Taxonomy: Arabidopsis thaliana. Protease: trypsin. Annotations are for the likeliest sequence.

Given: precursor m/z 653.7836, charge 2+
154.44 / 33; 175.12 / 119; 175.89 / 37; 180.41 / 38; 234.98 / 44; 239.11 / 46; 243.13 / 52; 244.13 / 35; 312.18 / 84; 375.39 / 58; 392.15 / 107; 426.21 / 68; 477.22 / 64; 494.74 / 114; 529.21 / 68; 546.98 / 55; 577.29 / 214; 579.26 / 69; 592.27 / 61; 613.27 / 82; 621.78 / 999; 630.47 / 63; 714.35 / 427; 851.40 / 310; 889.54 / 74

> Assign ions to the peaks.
{"175.12": "y1 +R", "312.18": "y2 +H", "577.29": "y4 +QH", "714.35": "y5 +H", "851.40": "y6 +H", "426.21": "y6^2", "494.74": "y7^2 +H", "621.78": "precursor-CH4SO^2"}

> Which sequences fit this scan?
1) (ac)-M(ox)EHHHQHHR (secure)

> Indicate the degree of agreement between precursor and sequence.
The mass error is -0.6 ppm, as the calculated m/z is 653.7840.

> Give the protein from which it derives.
Ricin B-like lectin EULS3 (EULS3, Q945P1), residues 1 to 9 (other genes whose proteins hold it: 3).